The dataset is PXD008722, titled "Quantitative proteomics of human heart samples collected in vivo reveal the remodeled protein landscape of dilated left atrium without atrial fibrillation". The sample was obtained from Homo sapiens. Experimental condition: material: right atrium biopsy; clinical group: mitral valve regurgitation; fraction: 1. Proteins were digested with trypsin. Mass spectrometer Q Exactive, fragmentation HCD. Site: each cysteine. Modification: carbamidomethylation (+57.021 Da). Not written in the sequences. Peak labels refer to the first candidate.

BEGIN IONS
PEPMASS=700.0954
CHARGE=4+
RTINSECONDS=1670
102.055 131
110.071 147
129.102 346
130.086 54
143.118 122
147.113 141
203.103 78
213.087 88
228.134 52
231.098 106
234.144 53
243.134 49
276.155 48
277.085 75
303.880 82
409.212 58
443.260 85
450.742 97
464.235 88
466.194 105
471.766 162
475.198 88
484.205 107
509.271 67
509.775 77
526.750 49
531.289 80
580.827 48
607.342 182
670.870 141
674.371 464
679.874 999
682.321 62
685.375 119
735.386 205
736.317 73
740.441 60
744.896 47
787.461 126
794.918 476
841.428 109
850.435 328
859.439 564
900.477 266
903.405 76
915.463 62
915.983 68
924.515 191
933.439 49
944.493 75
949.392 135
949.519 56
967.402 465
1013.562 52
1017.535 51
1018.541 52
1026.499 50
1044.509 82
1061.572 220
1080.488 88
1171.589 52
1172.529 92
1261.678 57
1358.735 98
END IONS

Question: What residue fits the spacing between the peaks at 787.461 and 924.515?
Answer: Here the gap is 137.054, a match for histidine (H) with its residue mass of 137.059.

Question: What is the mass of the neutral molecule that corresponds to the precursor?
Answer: 2796.352 Da, the result of (m/z minus 1.00728) times 4.

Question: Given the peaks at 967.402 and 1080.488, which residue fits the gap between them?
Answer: The gap amounts to 113.086; the matching residue is leucine or isoleucine (L/I) at residue mass 113.084.

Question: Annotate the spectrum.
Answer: y1+ at 147.113, y2+ at 276.155, y4+ at 464.235, y6+ at 674.371, y7+ at 787.461, y8+ at 924.515, y9+ at 1061.572, y9++ at 531.289, y10++ at 580.827, y11+ at 1261.678, y12+ at 1358.735, y12++ at 679.874, y14++ at 794.918, y15++ at 859.439, y16++ at 915.983, y17++ at 944.493, b2+ at 277.085, b6+ at 736.317, b9+ at 967.402, b9++ at 484.205, b10+ at 1080.488, y1-H2O+ at 129.102, y1-NH3+ at 130.086, y12-H2O++ at 670.870, y13-H2O++ at 735.386, y15-H2O++ at 850.435, b2-CH4SO+ at 213.087, b9-CH4SO+ at 903.405, b9-H2O+ at 949.392, b9-H2O++ at 475.198, int(ET-CO) at 203.103, int(ET) at 231.098, int(IE) at 243.134, int(PTVHHL) at 685.375, imm. E at 102.055, imm. H at 110.071

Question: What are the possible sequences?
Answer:
1. M[+15.9949]ETKTESSGIETEPTVHHLPLSTEK (very strong, 99%)

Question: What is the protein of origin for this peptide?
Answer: Band 4.1-like protein 3 (EPB41L3, Q9Y2J2), residues 826 to 850.

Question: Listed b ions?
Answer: b2, b6, b9 and b10.

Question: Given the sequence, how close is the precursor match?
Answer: The expected m/z is 700.0945, making the error +1.3 ppm.